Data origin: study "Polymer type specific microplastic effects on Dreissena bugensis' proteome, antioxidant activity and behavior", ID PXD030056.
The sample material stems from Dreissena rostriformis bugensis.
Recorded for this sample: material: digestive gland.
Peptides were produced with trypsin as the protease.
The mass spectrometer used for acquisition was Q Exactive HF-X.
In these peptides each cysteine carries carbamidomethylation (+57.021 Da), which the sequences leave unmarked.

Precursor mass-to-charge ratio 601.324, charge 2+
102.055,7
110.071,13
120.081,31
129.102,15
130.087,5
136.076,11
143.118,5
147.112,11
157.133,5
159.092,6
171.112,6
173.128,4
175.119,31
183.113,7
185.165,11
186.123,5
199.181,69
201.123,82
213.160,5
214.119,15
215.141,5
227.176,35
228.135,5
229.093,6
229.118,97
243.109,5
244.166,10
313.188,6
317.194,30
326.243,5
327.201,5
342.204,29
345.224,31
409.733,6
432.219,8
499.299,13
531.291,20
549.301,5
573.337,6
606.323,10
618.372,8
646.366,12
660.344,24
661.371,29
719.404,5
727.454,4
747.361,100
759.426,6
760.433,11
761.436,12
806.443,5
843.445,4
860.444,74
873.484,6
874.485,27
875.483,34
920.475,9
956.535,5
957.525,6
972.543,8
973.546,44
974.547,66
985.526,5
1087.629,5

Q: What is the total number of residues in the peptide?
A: 11 residues.

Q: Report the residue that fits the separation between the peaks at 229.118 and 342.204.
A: The residue mass of leucine or isoleucine (L/I) is 113.084, which matches the gap of 113.086.

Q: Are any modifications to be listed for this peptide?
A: No, none to report.

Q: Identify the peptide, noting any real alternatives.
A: DLLLSEVDAAR
Reliability: 99%

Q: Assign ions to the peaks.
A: y1 (175.119), y3 (317.194), y4 (432.219), y5 (531.291), y6 (660.344), y7 (747.361), y8 (860.444), y9 (973.546), b2 (229.118), b3 (342.204), a2 (201.123), int(LL-CO) (199.181), int(LL) (227.176), immonium E (102.055)